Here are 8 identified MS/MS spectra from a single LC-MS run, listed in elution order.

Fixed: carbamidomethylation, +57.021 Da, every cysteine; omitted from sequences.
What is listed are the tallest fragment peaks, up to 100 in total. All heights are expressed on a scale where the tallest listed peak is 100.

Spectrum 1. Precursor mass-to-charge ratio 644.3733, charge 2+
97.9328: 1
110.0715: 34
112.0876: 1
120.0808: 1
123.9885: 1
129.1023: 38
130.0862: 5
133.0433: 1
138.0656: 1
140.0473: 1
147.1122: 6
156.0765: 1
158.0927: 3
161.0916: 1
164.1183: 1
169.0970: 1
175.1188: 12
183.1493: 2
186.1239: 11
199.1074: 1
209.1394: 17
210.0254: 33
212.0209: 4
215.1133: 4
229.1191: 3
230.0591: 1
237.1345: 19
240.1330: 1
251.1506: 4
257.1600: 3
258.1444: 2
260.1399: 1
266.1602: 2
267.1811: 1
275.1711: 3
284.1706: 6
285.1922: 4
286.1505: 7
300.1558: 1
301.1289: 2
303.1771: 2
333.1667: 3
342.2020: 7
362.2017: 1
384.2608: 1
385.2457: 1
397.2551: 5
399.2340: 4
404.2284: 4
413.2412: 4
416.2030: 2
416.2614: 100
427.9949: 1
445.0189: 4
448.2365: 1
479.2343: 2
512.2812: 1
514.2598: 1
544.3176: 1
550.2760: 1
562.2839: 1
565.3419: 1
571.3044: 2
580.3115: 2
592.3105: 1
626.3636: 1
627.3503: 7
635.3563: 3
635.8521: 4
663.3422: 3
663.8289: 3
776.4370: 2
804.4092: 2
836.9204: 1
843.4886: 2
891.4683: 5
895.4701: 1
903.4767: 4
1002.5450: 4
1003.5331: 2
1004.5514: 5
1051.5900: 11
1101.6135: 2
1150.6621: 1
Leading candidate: GKVVVEIAENTK with an M+1 precursor - 90%
Molecular formula: C56H99N15O19; Backbone bonds with an ion: 7 of 11; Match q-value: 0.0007; Taxon: Nematostella vectensis
Peak identities:
129.10  y1-H2O
130.09  y1-NH3
147.11  y1
169.10  b2-NH3
186.12  b2
267.18  b3-H2O
285.19  b3
362.20  y3
384.26  b4
562.28  y5
635.36  precursor-NH3++
635.85  precursor-NH3++ 13C
804.41  y7
903.48  y8
1002.55  y9
1101.61  y10

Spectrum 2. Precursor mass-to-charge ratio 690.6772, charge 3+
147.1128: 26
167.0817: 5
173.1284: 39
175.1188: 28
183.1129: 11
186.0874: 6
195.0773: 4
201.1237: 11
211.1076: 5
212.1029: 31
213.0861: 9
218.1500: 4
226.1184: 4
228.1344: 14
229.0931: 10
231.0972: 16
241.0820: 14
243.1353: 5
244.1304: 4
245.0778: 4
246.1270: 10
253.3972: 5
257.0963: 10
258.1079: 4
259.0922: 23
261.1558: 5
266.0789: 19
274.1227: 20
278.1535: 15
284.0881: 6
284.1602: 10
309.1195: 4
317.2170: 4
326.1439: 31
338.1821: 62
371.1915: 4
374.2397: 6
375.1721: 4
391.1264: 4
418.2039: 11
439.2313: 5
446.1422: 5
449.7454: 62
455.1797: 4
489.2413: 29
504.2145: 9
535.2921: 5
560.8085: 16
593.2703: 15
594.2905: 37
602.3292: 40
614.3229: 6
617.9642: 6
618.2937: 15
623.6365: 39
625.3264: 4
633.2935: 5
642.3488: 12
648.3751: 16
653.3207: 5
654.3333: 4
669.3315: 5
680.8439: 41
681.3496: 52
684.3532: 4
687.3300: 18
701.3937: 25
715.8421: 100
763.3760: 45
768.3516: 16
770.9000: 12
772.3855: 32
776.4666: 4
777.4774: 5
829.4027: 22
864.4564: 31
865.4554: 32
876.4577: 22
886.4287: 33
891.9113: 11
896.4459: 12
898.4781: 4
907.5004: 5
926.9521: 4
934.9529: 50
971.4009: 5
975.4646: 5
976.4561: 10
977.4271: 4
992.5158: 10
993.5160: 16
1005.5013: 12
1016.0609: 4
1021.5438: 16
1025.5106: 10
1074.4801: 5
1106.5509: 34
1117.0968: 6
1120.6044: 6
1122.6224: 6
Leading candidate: SLPNNLGWSSDQRPSSAPR with an M+1 precursor - 99%
Molecular formula: C87H137N29O30; Backbone bonds with an ion: 10 of 18; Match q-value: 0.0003; Taxon: Nematostella vectensis
Peak identities:
173.13  a2
175.12  y1
183.11  b2-H2O
201.12  b2
326.14  internal-PNN
439.23  internal-LPNN
449.75  y8++
594.29  y11++
614.32  y6
623.64  y17+++
687.33  y12++
715.84  y13++
763.38  y14-H2O++
772.39  y14++
829.40  y15++
886.43  y16++
898.48  y8
934.95  y17++

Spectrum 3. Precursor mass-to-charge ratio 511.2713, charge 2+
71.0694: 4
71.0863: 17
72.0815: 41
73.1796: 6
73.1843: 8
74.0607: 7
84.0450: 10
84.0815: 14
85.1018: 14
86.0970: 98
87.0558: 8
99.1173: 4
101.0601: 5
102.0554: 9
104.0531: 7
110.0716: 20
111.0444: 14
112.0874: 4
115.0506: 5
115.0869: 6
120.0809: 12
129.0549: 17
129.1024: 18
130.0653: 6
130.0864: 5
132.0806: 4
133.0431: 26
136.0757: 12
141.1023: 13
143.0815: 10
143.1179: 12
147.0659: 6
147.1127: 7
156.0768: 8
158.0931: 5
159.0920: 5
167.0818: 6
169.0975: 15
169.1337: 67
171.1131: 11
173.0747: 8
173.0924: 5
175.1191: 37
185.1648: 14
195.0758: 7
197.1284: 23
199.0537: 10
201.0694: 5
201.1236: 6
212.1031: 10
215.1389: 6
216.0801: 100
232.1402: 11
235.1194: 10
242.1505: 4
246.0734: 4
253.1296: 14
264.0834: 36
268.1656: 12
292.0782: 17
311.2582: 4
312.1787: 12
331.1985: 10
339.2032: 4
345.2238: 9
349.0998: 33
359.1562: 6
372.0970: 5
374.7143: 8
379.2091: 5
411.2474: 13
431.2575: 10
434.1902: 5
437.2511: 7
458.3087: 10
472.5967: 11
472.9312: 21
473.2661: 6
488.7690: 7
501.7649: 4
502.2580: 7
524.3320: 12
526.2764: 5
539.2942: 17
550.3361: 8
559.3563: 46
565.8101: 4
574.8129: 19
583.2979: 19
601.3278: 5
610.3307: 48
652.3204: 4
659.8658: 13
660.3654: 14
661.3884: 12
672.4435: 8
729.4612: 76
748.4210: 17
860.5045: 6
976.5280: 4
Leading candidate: CMGITLLGR with an M+1 precursor - 99%
Molecular formula: C42H77N13O12S2; Backbone bonds with an ion: 8 of 8; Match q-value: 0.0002; Taxon: Nematostella vectensis
Peak identities:
74.06  T immonium
86.10  L/I immonium
104.05  M immonium
112.09  R-NH3 immonium
133.04  a1
158.09  y1-NH3
175.12  y1
232.14  y2
264.08  a2
292.08  b2
345.22  y3
349.10  b3
458.31  y4
501.76  precursor-H2O++
502.26  precursor-NH3++
559.36  y5
672.44  y6
729.46  y7
860.50  y8

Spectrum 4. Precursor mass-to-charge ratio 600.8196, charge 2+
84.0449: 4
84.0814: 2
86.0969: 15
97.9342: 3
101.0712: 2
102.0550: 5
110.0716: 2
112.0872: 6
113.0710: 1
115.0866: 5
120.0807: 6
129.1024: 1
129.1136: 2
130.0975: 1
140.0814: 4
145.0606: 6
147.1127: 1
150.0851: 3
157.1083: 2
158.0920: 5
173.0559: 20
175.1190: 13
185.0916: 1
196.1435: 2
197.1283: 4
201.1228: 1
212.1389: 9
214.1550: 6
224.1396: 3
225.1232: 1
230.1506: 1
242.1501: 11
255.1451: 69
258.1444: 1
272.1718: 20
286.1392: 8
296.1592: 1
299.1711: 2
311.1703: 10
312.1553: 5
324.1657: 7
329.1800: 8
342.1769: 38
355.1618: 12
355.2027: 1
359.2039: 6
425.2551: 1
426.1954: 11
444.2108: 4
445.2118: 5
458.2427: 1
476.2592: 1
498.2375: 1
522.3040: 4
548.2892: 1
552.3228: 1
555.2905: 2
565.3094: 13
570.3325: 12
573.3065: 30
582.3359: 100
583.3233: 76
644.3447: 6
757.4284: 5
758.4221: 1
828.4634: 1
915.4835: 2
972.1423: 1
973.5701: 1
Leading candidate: [Carbamyl]-EISALAPPTMK - 90%
Molecular formula: C52H89N13O17S; Backbone bonds with an ion: 8 of 10; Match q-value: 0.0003
Peak identities:
84.04  E-H2O immonium
84.08  K-NH3 immonium
86.10  L/I immonium
102.06  E immonium
129.10  y1-H2O
145.06  a1
147.11  y1
173.06  b1
258.14  a2
286.14  b2
296.16  internal-PPT
355.16  b3-H2O
426.20  b4-H2O
444.21  b4
458.24  y4-H2O
476.26  y4
555.29  y5-H2O
573.31  y5
644.34  y6
757.43  y7
828.46  y8

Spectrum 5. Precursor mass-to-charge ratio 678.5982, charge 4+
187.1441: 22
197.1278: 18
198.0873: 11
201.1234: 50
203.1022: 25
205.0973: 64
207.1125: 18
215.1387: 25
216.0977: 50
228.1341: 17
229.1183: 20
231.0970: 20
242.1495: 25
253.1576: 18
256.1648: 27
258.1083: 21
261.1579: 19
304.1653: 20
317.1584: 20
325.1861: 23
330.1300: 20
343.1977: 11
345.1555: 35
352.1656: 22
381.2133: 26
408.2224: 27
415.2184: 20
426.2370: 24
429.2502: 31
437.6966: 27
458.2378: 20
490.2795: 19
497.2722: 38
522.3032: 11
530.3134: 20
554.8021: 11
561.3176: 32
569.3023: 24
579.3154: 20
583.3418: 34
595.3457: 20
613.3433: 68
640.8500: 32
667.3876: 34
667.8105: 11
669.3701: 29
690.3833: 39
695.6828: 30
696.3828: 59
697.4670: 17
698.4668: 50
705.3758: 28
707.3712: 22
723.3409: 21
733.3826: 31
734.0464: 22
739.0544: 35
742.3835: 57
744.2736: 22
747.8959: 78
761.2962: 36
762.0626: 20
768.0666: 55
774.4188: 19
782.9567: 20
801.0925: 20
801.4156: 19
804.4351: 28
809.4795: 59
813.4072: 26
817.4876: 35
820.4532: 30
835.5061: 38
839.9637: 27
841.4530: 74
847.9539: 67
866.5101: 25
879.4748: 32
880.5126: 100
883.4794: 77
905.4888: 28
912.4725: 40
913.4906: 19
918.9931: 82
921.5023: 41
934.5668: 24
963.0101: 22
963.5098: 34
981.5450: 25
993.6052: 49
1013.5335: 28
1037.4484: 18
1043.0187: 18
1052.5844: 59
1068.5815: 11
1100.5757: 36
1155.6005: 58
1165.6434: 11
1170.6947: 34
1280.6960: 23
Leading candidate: SQENTSNIAASLDVDIADAKHEILR with an M+1 precursor - 98%
Molecular formula: C113H188N34O43; Backbone bonds with an ion: 14 of 24; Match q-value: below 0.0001; Taxon: Nematostella vectensis
Peak identities:
198.09  b2-H2O
216.10  b2
256.16  internal-IAA
258.11  internal-ADA
330.13  internal-DVD
343.20  internal-IAAS
415.22  internal-SLDV
583.34  y10++
640.85  y11++
667.39  y5
690.38  y12++
744.27  b7-NH3
747.90  y13++
761.30  b7
804.44  y14++
847.95  y15++
866.51  y7
883.48  y16++
918.99  y17++
981.55  y8
1052.58  y9
1280.70  y11

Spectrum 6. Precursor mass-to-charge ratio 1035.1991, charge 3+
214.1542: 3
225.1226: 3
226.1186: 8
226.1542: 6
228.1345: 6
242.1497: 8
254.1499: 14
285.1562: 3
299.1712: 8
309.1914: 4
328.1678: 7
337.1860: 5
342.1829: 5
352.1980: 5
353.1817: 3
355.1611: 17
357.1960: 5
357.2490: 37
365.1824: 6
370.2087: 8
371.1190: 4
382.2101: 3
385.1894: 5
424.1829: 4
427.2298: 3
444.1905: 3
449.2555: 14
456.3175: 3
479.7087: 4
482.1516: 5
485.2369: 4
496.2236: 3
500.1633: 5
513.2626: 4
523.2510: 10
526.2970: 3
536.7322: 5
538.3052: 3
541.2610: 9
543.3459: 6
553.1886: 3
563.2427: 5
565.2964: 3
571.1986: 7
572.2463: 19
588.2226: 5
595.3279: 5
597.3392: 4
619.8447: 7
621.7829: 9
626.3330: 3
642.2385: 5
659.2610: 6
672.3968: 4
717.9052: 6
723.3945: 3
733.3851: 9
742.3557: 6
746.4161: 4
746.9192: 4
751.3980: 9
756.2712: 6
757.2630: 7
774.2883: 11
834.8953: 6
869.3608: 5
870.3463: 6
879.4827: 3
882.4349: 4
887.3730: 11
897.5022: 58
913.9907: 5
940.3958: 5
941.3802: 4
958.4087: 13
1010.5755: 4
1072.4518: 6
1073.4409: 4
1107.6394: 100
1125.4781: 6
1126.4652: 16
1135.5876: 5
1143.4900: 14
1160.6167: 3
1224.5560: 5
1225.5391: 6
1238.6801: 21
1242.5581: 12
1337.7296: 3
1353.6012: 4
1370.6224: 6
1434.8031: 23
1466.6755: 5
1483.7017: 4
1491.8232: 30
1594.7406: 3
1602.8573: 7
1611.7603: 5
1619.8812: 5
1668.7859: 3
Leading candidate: QGDSEAADLANAVQLQGPVMPIPQESVPIK with an M+1 precursor - 99%
Molecular formula: C134H220N36O46S; Backbone bonds with an ion: 19 of 29; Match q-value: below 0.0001; Taxon: Nematostella vectensis
Peak identities:
214.15  internal-QL-CO
226.12  internal-PQ
228.13  internal-VQ
242.15  internal-QL
254.15  internal-GPV
285.16  internal-NAV
299.17  internal-LAN
328.17  internal-PVM
342.18  internal-MPI
355.16  internal-PQE
357.25  y3
370.21  internal-QLQ
371.12  b4-NH3
382.21  internal-QGPV
385.19  internal-GPVM
427.23  internal-QLQG
449.26  y8++
456.32  y4
500.16  b5-NH3
538.31  internal-PVMPI
541.26  internal-PQESV
543.35  y5
565.30  internal-PIPQE
571.20  b6-NH3
588.22  b6
619.84  y11++
642.24  b7-NH3
659.26  b7
672.40  y6
717.91  y13++
746.42  y14++
746.92  y14++ 13C
756.27  b8-H2O
757.26  b8-NH3
774.29  b8
869.36  b9-H2O
870.35  b9-NH3
887.37  b9
897.50  y8
940.40  b10-H2O
941.38  b10-NH3
958.41  b10
1072.45  b11
1107.64  y10
1125.48  b12-H2O
1126.47  b12-NH3
1143.49  b12
1224.56  b13-H2O
1225.54  b13-NH3
1238.68  y11
1242.56  b13
1353.60  b14-NH3
1370.62  b14
1434.80  y13
1466.68  b15-NH3
1483.70  b15
1491.82  y14
1594.74  b16-NH3
1602.86  y15-NH3
1611.76  b16
1619.88  y15
1668.79  b17

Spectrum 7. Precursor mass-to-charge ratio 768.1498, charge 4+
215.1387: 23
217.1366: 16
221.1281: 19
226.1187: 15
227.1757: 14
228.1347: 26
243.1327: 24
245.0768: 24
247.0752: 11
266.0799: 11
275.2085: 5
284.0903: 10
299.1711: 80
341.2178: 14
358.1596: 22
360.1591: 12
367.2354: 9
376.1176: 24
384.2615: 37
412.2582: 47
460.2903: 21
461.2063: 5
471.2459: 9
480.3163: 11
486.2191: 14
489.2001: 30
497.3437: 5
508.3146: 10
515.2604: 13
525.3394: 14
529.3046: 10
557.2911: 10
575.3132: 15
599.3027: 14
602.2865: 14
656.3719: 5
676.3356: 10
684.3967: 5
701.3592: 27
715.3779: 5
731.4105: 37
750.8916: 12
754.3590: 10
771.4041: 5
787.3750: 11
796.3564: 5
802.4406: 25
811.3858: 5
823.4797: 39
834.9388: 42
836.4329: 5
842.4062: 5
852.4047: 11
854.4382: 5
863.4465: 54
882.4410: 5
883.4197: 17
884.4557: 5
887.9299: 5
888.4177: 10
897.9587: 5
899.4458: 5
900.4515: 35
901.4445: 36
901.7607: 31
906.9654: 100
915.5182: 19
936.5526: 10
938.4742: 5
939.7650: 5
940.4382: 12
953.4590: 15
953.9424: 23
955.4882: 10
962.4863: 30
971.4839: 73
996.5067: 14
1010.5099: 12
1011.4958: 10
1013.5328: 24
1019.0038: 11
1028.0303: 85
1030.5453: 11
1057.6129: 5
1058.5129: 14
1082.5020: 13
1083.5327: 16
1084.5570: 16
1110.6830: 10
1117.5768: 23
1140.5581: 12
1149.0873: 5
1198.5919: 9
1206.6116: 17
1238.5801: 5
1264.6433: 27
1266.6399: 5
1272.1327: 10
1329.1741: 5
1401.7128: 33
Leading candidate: LANIIMDEILESGPAVHFSDIAGVDNAKK with an M+2 precursor - 99%
Molecular formula: C135H219N35O44S; Backbone bonds with an ion: 22 of 28; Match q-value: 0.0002; Taxon: Nematostella vectensis
Peak identities:
215.14  internal-EI-CO
226.12  internal-GPA
227.18  internal-II
228.13  internal-NI
243.13  internal-EI
245.08  internal-DE
247.08  internal-MD
275.21  y2
299.17  b3
341.22  internal-NII
358.16  internal-DEI
360.16  internal-IMD
376.12  internal-MDE
384.26  a4
412.26  b4
460.29  y4
471.25  internal-DEIL
489.20  internal-IMDE
497.34  a5
508.31  b5-NH3
525.34  b5
575.31  y5
656.37  b6
701.36  y13++
731.41  y7
750.89  y14++
771.40  b7
802.44  y8
834.94  y16++
854.44  y17-H2O++
863.45  y17++
882.44  b8-H2O
883.42  b8-NH3
897.96  y18-H2O++
900.45  b8
906.97  y18++
915.52  y9
962.49  y19-H2O++
971.48  y19++
996.51  b9-NH3
1010.51  b19-H2O++
1013.53  b9
1019.00  y20-H2O++
1028.03  y20++
1030.55  y10
1084.56  y21++
1117.58  y11
1140.56  y22-NH3++
1149.09  y22++
1206.61  y23++
1264.64  y12
1272.13  y24++
1401.71  y13

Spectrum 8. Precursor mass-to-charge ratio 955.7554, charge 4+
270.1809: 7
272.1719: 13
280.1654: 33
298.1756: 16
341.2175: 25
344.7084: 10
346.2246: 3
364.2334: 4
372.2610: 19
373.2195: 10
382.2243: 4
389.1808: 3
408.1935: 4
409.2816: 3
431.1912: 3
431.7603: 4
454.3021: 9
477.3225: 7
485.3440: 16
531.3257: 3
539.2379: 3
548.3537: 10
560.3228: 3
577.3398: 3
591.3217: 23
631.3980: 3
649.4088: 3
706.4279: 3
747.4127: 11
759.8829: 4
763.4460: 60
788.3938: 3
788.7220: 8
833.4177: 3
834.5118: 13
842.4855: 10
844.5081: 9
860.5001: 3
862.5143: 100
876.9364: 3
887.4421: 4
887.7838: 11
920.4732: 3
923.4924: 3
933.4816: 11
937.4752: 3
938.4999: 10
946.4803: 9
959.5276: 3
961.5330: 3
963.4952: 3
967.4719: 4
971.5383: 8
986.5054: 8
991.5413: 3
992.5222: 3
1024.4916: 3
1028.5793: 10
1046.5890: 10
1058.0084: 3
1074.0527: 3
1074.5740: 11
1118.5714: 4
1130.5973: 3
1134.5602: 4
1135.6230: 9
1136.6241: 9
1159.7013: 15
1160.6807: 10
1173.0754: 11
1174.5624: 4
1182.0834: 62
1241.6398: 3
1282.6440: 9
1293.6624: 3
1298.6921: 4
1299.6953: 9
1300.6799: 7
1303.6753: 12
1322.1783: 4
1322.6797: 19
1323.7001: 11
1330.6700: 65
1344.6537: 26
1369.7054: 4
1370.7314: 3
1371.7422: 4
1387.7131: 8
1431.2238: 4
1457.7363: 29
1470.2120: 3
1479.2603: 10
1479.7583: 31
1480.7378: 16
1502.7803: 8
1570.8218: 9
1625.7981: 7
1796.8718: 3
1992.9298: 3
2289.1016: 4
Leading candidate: HILIATGGVPSLPSIPGFEHGITSDGFFELEDLPKK with an M+1 precursor - 90%
Molecular formula: C177H272N42O52; Backbone bonds with an ion: 16 of 35; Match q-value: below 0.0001; Taxon: Nematostella vectensis
Peak identities:
280.17  internal-PSL-H2O
298.18  internal-PSL
344.71  b7-H2O++
346.22  b3-H2O
364.23  b3
372.26  y3
373.22  b8-H2O++
382.22  b8++
431.19  internal-PGFE
431.76  b9++
477.32  b4
485.34  y4
548.35  b5
631.40  b6-H2O
649.41  b6
706.43  b7
763.45  b8
788.39  y21+++
788.72  y21+++ 13C
842.49  y7
844.51  b9-H2O
862.51  b9
887.44  y24+++
887.78  y24+++ 13C
971.54  y8
986.51  y27+++
1028.58  b11-H2O
1046.59  b11
1159.70  b12
1173.08  y21-H2O++
1182.08  y21++
1322.18  y24-NH3++
1322.68  y11
1330.67  y24++
1479.26  y27++
1479.76  y27++ 13C
1625.80  y14

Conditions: In terms of species, the sample is from Nematostella vectensis. The study compares proteomes, especially toxin abundances, across life stages of the sea anemone Nematostella vectensis. Unfertilized eggs (4 replicates) were re-run separately from other stages to avoid carry-over of abundant adult toxins, and one adult female sample was re-run for comparability with the earlier dataset. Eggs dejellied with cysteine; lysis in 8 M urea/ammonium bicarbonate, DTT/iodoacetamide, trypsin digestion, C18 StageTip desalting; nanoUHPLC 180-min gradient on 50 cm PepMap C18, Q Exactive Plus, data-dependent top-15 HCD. The proteins underwent trypsin digestion. These are HCD spectra.